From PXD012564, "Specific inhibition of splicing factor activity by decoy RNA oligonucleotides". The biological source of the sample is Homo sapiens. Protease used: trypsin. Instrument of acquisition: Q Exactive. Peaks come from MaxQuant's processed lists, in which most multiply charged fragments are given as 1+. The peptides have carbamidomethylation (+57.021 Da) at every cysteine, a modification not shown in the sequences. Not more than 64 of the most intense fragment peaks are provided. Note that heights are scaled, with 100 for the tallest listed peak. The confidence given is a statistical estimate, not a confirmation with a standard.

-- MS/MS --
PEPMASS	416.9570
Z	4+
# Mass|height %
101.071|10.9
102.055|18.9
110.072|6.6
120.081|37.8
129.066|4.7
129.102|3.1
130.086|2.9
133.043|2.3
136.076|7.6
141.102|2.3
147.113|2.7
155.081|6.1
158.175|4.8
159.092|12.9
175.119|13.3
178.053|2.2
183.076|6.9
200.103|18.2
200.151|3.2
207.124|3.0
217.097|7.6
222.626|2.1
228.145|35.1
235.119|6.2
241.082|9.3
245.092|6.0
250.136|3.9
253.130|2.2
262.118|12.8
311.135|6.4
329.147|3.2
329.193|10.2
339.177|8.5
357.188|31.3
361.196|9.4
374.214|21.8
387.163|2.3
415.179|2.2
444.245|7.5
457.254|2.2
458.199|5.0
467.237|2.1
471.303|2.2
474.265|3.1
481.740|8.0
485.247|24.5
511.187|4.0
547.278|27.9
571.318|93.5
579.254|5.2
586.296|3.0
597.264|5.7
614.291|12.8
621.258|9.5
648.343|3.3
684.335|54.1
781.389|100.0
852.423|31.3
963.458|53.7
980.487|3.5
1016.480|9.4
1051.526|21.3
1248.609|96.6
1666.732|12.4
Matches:
- RAEQEAQAPHWWR - almost certain, 99%
Modified residues: none; Elemental formula: C74H105N25O20; Error: +1.3 ppm; Bond coverage: 11 of 12; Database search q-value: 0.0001; Protein: Large ribosomal subunit protein mL38 (MRPL38, Q96DV4); Position in protein: 60-72; Stretches of unproven order: R1-A2
Peak identities:
* 101.071 = imm. Q
* 102.055 = imm. E
* 110.072 = imm. H
* 159.092 = imm. W
* 175.119 = y1
* 200.103 = int. AQ
* 200.151 = a2
* 207.124 = int. PH-28
* 228.145 = b2
* 235.119 = int. PH
* 311.135 = int. AEQ-18
* 329.147 = int. AEQ
* 329.193 = a3
* 339.177 = b3-18
* 357.188 = b3
* 361.196 = y2
* 457.254 = a4
* 467.237 = b4-18
* 485.247 = b4
* 547.278 = y3
* 586.296 = a5
* 597.264 = b5-17
* 614.291 = b5
* 684.335 = y4
* 781.389 = y5
* 852.423 = y6
* 963.458 = b9-18
* 980.487 = y7
* 1051.526 = y8